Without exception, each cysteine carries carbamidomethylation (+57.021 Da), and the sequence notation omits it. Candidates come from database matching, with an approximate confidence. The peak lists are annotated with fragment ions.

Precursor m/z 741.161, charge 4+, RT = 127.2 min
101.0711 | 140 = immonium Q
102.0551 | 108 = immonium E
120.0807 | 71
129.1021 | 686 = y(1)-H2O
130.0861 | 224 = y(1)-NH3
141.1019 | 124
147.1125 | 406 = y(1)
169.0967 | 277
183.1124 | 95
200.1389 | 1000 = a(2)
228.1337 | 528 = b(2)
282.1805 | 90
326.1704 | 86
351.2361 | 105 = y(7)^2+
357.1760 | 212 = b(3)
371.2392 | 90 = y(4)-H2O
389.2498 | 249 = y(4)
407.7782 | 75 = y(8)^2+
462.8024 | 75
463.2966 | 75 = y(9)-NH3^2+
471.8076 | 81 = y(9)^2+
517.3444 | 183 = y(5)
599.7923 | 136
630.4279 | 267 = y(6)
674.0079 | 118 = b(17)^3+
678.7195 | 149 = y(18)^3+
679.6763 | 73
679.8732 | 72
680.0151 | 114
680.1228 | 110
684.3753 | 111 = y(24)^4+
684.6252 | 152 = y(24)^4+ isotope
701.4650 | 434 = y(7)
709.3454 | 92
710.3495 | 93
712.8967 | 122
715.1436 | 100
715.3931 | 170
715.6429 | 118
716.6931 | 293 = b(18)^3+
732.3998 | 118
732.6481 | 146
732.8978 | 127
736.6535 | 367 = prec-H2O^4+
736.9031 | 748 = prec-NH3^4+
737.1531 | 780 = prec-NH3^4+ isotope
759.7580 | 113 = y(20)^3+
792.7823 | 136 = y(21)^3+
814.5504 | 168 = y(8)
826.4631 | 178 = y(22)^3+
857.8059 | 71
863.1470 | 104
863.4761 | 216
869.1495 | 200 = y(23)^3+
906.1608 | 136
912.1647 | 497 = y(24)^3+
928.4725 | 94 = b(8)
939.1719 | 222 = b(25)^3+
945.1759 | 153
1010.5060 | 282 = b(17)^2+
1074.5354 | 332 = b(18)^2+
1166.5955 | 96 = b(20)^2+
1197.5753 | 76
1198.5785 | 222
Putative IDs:
* NLEQTVKDLQHRLDEAEQLALKGGKK (prob. 0.99)
Order not fixed by the main ion series: N1-L2, K7-D8, L9-E17, G23-K25

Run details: Source organism: Homo sapiens. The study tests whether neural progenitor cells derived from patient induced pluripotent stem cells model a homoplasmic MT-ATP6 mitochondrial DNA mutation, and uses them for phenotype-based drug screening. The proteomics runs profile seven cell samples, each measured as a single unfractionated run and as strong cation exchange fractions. Digestion: trypsin. Fragmentation = HCD.